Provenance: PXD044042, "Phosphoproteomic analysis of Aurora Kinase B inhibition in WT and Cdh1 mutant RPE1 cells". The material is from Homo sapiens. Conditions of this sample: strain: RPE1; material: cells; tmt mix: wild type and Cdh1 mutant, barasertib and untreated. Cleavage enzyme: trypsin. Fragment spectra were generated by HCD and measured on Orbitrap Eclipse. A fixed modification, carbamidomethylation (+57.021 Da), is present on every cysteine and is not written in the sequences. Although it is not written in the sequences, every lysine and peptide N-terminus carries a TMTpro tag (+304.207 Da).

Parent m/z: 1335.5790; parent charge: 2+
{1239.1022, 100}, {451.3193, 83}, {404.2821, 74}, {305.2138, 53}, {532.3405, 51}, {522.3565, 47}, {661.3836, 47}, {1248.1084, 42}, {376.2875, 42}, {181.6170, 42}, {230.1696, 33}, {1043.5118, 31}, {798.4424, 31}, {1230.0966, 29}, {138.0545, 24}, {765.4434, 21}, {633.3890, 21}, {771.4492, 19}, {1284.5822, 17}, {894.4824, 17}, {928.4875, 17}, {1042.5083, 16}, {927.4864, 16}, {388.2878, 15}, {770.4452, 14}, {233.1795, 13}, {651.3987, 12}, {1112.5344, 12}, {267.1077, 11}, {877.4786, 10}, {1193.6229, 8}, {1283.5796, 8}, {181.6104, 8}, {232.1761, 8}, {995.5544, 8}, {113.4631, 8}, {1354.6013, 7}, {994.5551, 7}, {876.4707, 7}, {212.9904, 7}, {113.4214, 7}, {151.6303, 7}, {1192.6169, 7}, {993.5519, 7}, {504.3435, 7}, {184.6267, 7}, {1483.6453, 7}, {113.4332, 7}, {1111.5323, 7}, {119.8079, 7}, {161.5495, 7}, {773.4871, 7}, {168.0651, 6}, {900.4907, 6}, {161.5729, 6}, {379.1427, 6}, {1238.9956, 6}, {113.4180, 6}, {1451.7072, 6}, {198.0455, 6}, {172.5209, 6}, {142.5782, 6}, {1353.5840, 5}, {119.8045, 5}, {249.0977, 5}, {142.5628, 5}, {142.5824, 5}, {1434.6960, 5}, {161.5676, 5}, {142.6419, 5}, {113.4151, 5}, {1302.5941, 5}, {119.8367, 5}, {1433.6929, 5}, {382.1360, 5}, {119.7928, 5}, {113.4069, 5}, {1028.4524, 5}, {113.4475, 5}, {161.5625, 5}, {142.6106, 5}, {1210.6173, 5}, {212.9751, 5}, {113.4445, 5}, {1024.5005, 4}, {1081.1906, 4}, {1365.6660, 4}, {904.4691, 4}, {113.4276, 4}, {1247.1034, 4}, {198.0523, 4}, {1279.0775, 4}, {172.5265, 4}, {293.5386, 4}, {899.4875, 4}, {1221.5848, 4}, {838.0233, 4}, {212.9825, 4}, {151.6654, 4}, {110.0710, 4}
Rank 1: VQEHEDS[+79.9663]GDS[+79.9663]EVENEAK
Confidence in the match: near certain
Molecular formula: C91[13C]14H168N24[15N]4O48P2
Theoretical neutral mass: 2669.1392 Da
Matched intensity: 47%
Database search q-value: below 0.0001
Precursor neutral mass: 2669.143 Da
Stretches of unproven order: S7-E11
Assignments: 110.07 (imm H); 305.21 (cleaved tag); 376.29 (a(1)); 382.14 (internal-HED); 404.28 (b(1)); 451.32 (y(1)); 504.34 (a(2)); 522.36 (y(2)); 532.34 (b(2)); 633.39 (a(3)); 651.40 (y(3)); 661.38 (b(3)); 765.44 (y(4)); 770.45 (a(4)); 798.44 (b(4)); 876.47 (y(5)-H2O); 894.48 (y(5)); 899.49 (a(5)); 927.49 (b(5)); 928.49 (b(5) isotope); 993.55 (y(6)); 994.56 (y(6) isotope); 995.55 (y(6) 2nd isotope); 1024.50 (b(6)-H2O); 1042.51 (b(6)); 1111.53 (b(7)-H3PO4); 1283.58 (b(9)-H3PO4)